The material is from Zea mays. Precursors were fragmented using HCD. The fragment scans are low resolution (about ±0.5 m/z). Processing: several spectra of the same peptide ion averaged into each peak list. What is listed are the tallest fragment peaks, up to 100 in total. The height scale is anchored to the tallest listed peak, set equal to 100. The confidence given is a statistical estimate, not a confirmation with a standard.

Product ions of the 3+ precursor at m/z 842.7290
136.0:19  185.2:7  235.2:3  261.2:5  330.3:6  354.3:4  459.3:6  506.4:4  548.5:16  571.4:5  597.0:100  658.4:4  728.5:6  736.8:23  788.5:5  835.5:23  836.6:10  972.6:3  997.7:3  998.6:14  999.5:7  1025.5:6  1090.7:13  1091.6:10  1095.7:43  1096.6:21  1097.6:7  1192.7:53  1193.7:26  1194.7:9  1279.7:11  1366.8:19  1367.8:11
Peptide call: STTGPYSFGYVSSPPYGATFFHR (90%)
PTMs: none
Chemical formula: C119H160N28O34
Theoretical neutral mass: 2525.1652 Da
Share of listed intensity explained: 81%
Bond coverage: 9 of 22
Order taken from the database: S1-G4, P5-V11, G17-A18, T19-F20, F21-R23
Ion assignments:
| m/z | ion |
|---|---|
| 597.0 | y10(2+) |
| 1192.7 | y10 |
| 1095.7 | y9 |
| 1193.7 | y10+i |
| 835.5 | y7 |
| 1096.6 | y9+i |
| 136.0 | Y immonium |
| 1366.8 | y12 |
| 548.5 | y9(2+) |
| 998.6 | y8 |
| 1090.7 | y19(2+) |
| 1279.7 | y11 |
| 1367.8 | y12+i |
| 836.6 | y7+i |
| 999.5 | y8+i |
| 330.3 | b4-NH3 |
| 459.3 | y3 |
| 1025.5 | b20-H2O(2+) |
| 354.3 | y5(2+) |